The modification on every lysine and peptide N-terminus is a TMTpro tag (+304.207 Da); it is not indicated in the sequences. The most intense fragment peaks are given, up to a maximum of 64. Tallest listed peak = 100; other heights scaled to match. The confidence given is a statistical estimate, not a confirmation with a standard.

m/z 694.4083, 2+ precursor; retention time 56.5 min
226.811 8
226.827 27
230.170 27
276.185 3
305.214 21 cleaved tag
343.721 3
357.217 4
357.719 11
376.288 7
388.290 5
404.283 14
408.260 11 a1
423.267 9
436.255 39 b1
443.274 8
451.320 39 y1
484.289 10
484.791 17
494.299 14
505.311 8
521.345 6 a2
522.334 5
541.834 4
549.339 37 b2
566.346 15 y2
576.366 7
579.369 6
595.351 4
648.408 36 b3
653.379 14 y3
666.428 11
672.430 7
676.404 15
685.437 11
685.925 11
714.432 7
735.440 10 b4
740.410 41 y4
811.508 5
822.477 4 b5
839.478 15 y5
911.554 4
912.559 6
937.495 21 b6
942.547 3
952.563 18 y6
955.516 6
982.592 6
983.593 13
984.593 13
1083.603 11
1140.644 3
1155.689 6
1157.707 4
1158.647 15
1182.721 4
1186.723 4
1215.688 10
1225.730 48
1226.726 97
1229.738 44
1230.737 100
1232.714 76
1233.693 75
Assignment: MLVSSDK
How sure: confident, 99%
Next best: none
Intensity explained: 29%
Cleavages seen: 6 of 6

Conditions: Enzyme: trypsin. The mass spectrometer was Orbitrap Fusion Lumos.